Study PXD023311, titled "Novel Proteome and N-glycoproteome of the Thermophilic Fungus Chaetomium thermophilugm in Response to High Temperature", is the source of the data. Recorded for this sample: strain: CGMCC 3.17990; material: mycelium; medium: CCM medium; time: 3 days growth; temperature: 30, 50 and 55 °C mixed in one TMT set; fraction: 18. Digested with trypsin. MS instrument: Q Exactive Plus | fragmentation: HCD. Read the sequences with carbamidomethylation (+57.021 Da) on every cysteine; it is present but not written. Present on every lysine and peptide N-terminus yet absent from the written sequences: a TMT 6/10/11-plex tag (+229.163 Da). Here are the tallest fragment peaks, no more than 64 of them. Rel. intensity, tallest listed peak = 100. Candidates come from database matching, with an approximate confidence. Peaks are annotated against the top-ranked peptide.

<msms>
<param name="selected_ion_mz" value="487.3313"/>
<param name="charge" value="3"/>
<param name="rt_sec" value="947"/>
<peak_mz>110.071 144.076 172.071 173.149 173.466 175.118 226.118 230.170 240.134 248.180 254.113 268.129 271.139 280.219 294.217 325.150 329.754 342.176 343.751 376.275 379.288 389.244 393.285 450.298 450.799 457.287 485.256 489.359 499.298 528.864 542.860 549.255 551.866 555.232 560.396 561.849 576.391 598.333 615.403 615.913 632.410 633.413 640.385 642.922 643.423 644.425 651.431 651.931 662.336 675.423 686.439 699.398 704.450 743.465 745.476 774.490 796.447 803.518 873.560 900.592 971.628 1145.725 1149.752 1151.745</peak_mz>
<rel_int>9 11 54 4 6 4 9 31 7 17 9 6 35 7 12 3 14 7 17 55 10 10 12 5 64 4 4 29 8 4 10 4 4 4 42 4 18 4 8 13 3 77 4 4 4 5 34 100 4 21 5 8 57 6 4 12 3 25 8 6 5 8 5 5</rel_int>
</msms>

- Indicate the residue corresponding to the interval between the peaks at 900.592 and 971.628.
  Peak-to-peak difference 71.036; matches alanine (A), residue mass 71.037.

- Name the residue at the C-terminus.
  That is lysine (K).

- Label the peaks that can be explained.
  230.17 → whole tag
294.22 → b1++
343.75 → b2++
376.28 → y1
393.29 → b3++
450.80 → b4++
489.36 → y2
542.86 → b6++
560.40 → y3
675.42 → y4
774.49 → y5
873.56 → y6
900.59 → b4
971.63 → b5

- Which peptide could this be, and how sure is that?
  * KVVDAIK: 99%

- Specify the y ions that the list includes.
  y1, y2, y3, y4, y5 and y6.

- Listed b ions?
  b1, b2, b3, b4, b5 and b6.

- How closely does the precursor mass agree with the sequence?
  m/z calculated: 487.3320. Resulting error: -1.5 ppm.

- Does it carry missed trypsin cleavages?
  1, located after K1.